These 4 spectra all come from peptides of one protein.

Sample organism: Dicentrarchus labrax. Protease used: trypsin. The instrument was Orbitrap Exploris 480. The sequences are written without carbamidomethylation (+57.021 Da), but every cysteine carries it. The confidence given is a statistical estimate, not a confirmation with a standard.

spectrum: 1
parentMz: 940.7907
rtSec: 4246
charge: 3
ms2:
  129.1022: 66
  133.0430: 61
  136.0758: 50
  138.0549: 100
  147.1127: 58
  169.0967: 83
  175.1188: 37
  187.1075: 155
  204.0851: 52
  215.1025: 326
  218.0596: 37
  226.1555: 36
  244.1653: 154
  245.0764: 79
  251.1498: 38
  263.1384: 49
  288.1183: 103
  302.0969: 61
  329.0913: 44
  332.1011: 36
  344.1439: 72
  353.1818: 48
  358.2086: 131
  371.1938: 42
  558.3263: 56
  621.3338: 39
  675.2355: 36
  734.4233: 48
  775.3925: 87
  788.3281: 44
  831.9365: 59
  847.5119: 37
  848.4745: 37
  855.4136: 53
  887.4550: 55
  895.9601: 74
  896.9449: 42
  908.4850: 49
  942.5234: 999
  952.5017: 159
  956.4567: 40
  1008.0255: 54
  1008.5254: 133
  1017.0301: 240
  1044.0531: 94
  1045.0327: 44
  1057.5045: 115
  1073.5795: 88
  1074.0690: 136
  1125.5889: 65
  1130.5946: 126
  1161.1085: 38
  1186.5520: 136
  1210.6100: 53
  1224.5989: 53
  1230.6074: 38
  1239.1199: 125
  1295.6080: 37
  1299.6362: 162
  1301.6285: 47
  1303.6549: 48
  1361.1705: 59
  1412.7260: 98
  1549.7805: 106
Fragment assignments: y1 +K = 147.1127, y2 +P = 244.1653, y3 +N = 358.2086, y5 +TV = 558.3263, y7 +CH = 855.4136, y8 +T = 956.4567, y9 +T = 1057.5045, y10 +E = 1186.5520, y11 +L = 1299.6362, y12 +L = 1412.7260, y13 +H = 1549.7805, y13^2+ = 775.3925, y14^2+ +L = 831.9365, y15^2+ +Q = 895.9601, y16^2+ +L = 952.5017, y17^2+ +E = 1017.0301, y18^2+ +I = 1073.5795, y19^2+ +N = 1130.5946, y20^2+ +C = 1210.6100, y21^2+ +G = 1239.1199, y22^2+ +E = 1303.6549, y23^2+ +D = 1361.1705, b2 +VD = 215.1025, b3 +E = 344.1439, b6 +GCN = 675.2355, b7 +I = 788.3281, y1-18 = 129.1022, y2-18 = 226.1555, y15-17^2+ = 887.4550, y17-18^2+ = 1008.0255, y17-17^2+ = 1008.5254, y21-17^2+ = 1230.6074, a2 = 187.1075, int(GC) = 218.0596, int(DE) = 245.0764, int(LH) = 251.1498, int(DEG) = 302.0969, int(GCN) = 332.1011, int(ELQ-18) = 353.1818, int(ELQ) = 371.1938, imm C(cam) = 133.0430
Rank 1: VDEGCNIELQLHLLETTCHTVNPK
Certainty: high

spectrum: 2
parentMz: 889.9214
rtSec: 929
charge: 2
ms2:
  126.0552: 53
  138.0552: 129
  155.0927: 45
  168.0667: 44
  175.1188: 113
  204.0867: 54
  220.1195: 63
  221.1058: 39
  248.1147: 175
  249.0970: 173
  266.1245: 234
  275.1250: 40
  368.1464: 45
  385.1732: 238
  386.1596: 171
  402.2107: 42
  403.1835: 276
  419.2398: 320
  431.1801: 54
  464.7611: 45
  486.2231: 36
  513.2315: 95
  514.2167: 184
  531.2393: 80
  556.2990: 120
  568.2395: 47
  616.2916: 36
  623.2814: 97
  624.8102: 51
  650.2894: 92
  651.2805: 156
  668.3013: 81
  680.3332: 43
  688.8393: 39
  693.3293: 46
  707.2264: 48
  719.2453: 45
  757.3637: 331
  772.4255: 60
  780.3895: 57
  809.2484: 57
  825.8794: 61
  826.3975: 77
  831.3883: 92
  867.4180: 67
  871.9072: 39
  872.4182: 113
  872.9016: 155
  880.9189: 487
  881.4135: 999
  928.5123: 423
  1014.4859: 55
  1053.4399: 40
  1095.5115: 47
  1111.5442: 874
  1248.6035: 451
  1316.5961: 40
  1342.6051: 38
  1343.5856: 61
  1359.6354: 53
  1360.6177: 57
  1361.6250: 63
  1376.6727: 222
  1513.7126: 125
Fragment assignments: y1 +R = 175.1188, y3 +PF = 419.2398, y4 +H = 556.2990, y6 +SH = 780.3895, y7 +S = 867.4180, y8 +F = 1014.4859, y9 +P = 1111.5442, y10 +H = 1248.6035, y10^2+ = 624.8102, y11 +Q = 1376.6727, y11^2+ = 688.8393, y12 +H = 1513.7126, y12^2+ = 757.3637, b2 +QH = 266.1245, b3 +H = 403.1835, b4 +Q = 531.2393, b5 +H = 668.3013, b11 = 1360.6177, y3-17 = 402.2107, y10-17^2+ = 616.2916, y11-17 = 1359.6354, b2-18 = 248.1147, b2-17 = 249.0970, b3-18 = 385.1732, b3-17 = 386.1596, b4-18 = 513.2315, b4-17 = 514.2167, b5-18 = 650.2894, b5-17 = 651.2805, b11-18 = 1342.6051, b11-17 = 1343.5856, precursor-18^2+ = 880.9189, precursor-17^2+ = 881.4135, int(HH) = 275.1250, b11 13C = 1361.6250
Rank 1: QHHQHPFSSHHPFR
Certainty: high

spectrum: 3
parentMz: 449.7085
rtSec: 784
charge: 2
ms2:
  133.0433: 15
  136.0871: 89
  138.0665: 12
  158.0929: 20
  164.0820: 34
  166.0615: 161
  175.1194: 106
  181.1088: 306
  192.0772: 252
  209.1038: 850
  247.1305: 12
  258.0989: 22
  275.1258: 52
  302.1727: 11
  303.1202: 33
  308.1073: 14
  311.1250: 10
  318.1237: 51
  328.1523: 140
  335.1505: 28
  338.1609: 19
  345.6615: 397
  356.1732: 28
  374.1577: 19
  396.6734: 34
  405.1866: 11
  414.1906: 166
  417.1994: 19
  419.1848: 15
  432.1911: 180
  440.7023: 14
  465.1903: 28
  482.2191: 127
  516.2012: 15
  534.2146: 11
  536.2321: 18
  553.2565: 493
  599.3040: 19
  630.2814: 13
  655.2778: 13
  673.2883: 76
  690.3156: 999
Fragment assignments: y1 +R = 175.1194, y2 +C = 335.1505, y3 +F = 482.2191, y4 +A = 553.2565, y5 +H = 690.3156, y5^2+ = 345.6615, y6^2+ +H = 414.1906, b2 +AH = 209.1038, b4 +HA = 417.1994, y1-17 = 158.0929, y2-17 = 318.1237, y3-17 = 465.1903, y4-17 = 536.2321, y5-17 = 673.2883, b3-18 = 328.1523, a2 = 181.1088, precursor-18^2+ = 440.7023, int(HH-28) = 247.1305, int(HH) = 275.1258, int(FC) = 308.1073, int(HAF) = 356.1732, int(HAFC) = 516.2012, imm C(cam) = 133.0433
Rank 1: AHHAFCR
Certainty: high

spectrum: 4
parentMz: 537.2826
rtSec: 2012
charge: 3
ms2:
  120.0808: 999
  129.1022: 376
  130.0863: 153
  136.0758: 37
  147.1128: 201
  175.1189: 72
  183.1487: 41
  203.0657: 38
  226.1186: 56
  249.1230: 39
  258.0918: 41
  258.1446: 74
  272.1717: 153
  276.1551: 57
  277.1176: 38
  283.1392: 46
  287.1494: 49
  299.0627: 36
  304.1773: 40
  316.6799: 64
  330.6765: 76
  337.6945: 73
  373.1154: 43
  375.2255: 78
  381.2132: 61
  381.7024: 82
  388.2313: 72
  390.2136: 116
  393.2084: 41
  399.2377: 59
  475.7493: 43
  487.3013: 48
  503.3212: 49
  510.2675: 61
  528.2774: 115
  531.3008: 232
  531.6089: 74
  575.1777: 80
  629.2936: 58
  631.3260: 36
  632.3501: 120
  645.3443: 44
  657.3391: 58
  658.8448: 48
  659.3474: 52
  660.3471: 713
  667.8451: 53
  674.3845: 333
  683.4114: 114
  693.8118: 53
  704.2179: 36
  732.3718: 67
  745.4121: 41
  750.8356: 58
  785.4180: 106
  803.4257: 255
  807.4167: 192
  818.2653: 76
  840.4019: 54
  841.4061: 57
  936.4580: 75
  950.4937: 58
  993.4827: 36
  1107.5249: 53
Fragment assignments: y1 +K = 147.1128, y2 +E = 276.1551, y3 +V = 375.2255, y4 +K = 503.3212, y6 +GN = 674.3845, y6^2+ = 337.6945, y7 +E = 803.4257, y8 +F = 950.4937, y8^2+ = 475.7493, b2 +FR = 304.1773, b4 +LN = 531.3008, b5 +E = 660.3471, b5^2+ = 330.6765, b6 +F = 807.4167, b7 +E = 936.4580, b8 +G = 993.4827, b9 +N = 1107.5249, b11^2+ +KV = 667.8451, b12^2+ +E = 732.3718, y1-18 = 129.1022, y1-17 = 130.0863, y2-18 = 258.1446, y7-18 = 785.4180, y7-18^2+ = 393.2084, b2-17 = 287.1494, b11-18^2+ = 658.8448, a5 = 632.3501, precursor-17^3+ = 531.6089, int(EF-28) = 249.1230, int(EF) = 277.1176, int(GNKV) = 399.2377, imm F = 120.0808, b11-18^2+ 13C = 659.3474
Rank 1: FRLNEFEGNKVEK
Certainty: high

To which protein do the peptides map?
Cystatin fetuin-A-type domain-containing protein (ahsg1, A0A8P4FWC9).

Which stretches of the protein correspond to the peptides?
FRLNEFEGNKVEK (54-66), VDEGCNIELQLHLLETTCHTVNPK (67-90), AHHAFCR (223-229), QHHQHPFSSHHPFR (342-355).

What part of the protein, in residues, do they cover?
The coverage comes to 58 of 391 residues, or 15%.